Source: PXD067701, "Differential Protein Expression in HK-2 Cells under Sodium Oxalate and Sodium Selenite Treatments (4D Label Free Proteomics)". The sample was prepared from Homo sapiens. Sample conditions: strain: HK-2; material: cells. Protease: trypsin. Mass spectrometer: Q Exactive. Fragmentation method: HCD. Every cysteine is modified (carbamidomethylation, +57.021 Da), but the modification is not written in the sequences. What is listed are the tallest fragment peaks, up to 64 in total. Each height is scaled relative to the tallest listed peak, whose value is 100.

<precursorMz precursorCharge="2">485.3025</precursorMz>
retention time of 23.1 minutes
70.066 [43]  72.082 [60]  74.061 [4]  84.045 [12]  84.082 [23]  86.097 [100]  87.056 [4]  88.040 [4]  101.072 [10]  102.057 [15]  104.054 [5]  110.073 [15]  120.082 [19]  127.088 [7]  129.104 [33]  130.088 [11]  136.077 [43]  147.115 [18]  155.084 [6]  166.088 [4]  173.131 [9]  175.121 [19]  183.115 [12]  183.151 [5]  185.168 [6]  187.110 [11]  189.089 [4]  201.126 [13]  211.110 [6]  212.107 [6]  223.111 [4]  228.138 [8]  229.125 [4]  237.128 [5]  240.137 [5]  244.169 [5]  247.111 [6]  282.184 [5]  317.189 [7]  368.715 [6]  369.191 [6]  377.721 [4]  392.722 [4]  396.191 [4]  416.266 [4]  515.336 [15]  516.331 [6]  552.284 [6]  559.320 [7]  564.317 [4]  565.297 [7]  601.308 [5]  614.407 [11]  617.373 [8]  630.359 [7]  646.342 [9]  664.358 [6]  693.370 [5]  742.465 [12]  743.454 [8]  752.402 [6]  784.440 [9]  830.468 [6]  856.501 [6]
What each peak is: {"y(1)": 175.121, "y(3)": 416.266, "y(4)": 515.336, "y(5)": 614.407, "y(6)": 742.465, "y(7)": 856.501, "b(2)": 228.138, "b(2)-NH3": 211.110, "imm(V)": 72.082, "imm(Q-NH3)": 84.045, "imm(L/I)": 86.097, "imm(N)": 87.056, "imm(Q)": 101.072}
Possible identities:
* INQVVQLR (high, 90%)
Modifications: none; Matched intensity: 36%; Bond coverage: 6 of 7